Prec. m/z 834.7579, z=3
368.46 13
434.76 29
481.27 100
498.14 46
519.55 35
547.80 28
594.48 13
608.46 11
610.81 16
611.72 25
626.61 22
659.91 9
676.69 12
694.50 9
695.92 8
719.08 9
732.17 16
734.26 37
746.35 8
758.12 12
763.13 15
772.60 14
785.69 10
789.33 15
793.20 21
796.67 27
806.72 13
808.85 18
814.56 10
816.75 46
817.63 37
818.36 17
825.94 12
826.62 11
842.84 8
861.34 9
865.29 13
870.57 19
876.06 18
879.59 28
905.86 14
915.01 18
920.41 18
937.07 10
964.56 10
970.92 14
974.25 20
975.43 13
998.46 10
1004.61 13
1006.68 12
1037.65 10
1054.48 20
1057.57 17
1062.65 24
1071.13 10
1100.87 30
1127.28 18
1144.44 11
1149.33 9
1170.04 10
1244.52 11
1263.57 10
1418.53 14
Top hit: M[Oxidation]VDGAALAPDAVILANGDSPIFNSK (confidence 90%)
Molecular formula: C109H176N28O37S | Calculated mass: 2501.2472 Da | Precursor mass error: +1.9 ppm | Explained intensity: 8% | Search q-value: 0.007 | Protein's organism: Trichococcus patagoniensis | Precursor neutral mass: 2501.252 Da | Residues whose order the peaks leave open: M1-D3, G4-L7, P9-N16, G17-P20, F22-K25
Peak identities: {"y5": 608.46, "y17(2+)": 879.59, "y18(2+)": 915.01, "y9": 964.56, "b21(2+)": 1004.61, "y22(2+)": 1071.13}

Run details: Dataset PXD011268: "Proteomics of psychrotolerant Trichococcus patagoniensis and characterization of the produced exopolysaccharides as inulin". The sample was prepared from Trichococcus patagoniensis. Experimental condition: strain: DSM 18806T; material: cells; treatment: growth at 30 °C; extract: French press lysate, in-gel tryptic digest; fraction: gel slice b. Protease used: trypsin. Fragmentation by CID; spectra measured on LTQ Orbitrap. Expect fragment mass errors of up to 0.5 m/z.